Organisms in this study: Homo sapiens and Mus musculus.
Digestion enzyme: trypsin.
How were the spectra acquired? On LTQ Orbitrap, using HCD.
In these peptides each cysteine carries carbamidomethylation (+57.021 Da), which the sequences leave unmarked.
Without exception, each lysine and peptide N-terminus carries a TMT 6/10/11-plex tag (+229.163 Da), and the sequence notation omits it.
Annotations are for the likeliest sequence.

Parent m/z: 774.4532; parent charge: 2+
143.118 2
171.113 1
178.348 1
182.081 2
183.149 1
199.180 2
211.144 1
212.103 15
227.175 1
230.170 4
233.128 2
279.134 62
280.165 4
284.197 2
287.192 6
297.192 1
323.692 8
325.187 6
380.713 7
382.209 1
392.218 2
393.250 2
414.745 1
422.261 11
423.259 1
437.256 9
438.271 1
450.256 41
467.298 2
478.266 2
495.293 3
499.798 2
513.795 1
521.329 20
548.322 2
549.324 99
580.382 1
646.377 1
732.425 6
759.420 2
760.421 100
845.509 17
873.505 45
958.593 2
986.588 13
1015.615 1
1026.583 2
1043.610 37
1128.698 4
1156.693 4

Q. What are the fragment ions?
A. y_1 +Y at 182.081, y_2 +P at 279.134, y_3 +I at 392.218, b_1 +G at 287.192, b_2 +Y at 450.256, b_3 +V at 549.324, b_4 +P at 646.377, b_5 +N at 760.421, b_6 +L at 873.505, b_7 +L at 986.588, b_8 +G at 1043.610, b_9 +I at 1156.693, b_8-NH3 at 1026.583, a_2 at 422.261, a_3 at 521.329, a_5 at 732.425, a_6 at 845.509, a_7 at 958.593, a_8 at 1015.615, a_9 at 1128.698, int LG-CO at 143.118, int LG at 171.113, int IP-CO at 183.149, int LL-CO at 199.180, int IP at 211.144, int PN at 212.103, int LL at 227.175, int LLG at 284.197, int PNL at 325.187, int PNLL at 438.271, int PNLLG at 495.293, intact tag at 230.170

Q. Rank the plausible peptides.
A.
- GYVPNLLGIIPY: 99%

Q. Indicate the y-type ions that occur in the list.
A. y1, y2 and y3.

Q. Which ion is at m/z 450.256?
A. The signal at m/z 450.256 is annotated b_2: the first 2 residues (GY), charge 1+.

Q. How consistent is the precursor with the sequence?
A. Theory gives m/z 774.4554; the error is then -2.8 ppm.